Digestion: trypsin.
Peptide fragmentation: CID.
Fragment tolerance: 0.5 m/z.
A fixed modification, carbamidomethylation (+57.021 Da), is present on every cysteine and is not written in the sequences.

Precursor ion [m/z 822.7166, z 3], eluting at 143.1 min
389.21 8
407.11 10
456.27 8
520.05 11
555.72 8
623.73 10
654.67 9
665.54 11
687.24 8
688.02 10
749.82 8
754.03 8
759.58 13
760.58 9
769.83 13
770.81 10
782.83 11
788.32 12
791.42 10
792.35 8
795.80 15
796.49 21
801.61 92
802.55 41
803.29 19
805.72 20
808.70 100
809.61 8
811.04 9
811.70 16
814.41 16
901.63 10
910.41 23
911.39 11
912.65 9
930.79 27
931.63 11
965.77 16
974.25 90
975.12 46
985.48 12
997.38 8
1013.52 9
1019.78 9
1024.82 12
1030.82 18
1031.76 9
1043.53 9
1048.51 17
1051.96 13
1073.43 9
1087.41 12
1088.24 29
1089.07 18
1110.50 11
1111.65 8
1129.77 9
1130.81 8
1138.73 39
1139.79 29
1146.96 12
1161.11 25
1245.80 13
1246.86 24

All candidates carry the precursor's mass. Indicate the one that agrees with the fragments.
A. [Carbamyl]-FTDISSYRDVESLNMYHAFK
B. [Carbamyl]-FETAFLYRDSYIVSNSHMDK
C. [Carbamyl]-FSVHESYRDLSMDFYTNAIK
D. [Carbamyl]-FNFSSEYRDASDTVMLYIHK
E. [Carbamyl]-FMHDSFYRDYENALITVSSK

A = [Carbamyl]-FTDISSYRDVESLNMYHAFK. Matches (b and y ions) = 17 for A, 2 for B, 3 for C, 1 for D and 3 for E.

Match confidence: 85%
Fragment ions: 389.21 is b(3)-H2O; 407.11 is b(3); 520.05 is b(4); 665.54 is y(5); 687.24 is y(17)^3; 759.58 is y(19)^3; 796.49 is y(6) or y(13)-H2O^2; 805.72 is y(13)^2; 901.63 is b(15)^2; 910.41 is y(7); 911.39 is y(7)+i; 930.79 is y(15)^2; 974.25 is y(16)^2; 1013.52 is b(8); 1030.82 is y(17)^2; 1051.96 is b(17)^2; 1088.24 is y(18)^2; 1110.50 is y(9); 1111.65 is y(9)+i; 1138.73 is y(19)^2